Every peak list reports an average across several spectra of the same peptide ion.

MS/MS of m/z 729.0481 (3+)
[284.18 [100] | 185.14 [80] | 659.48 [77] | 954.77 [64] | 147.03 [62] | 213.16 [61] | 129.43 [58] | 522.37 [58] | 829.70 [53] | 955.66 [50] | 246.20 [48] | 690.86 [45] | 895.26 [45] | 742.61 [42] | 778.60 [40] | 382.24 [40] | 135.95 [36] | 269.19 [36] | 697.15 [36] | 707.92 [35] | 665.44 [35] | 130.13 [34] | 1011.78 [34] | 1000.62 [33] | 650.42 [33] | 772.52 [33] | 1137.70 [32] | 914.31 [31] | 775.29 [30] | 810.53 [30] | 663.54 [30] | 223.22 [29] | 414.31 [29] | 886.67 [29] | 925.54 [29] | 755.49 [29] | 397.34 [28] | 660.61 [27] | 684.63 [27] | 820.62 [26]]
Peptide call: DPALMHIFLM(+15.99)NNIHYIVK
Probability correct: 99%
Other possibilities: none
PTMs: oxidation on M10
Elemental formula: C101H157N25O25S2
Calculated mass: 2184.1224 Da
Order not fixed by the main ion series: I7-F8, L9-M10
Ion assignments:
- immonium Y, 135.95
- y1, 147.03
- a2, 185.14
- b2, 213.16
- y2, 246.20
- b3, 284.18
- b4, 397.34
- y4, 522.37
- b11 2+, 650.42
- y5, 659.48
- y5 isotope, 660.61
- b6, 665.44
- y17 3+, 690.86
- y6-NH3 or b13-NH3 2+, 755.49
- y6, 772.52
- y13-H2O 2+, 820.62
- y13 2+, 829.70
- y7, 886.67
- y14 2+, 895.26
- b15 2+, 914.31
- b8, 925.54
- y8, 1000.62

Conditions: The sample comes from Zea mays. Note that fragmentation was by HCD. Low-resolution MS/MS; allow 0.5 m/z on fragment masses.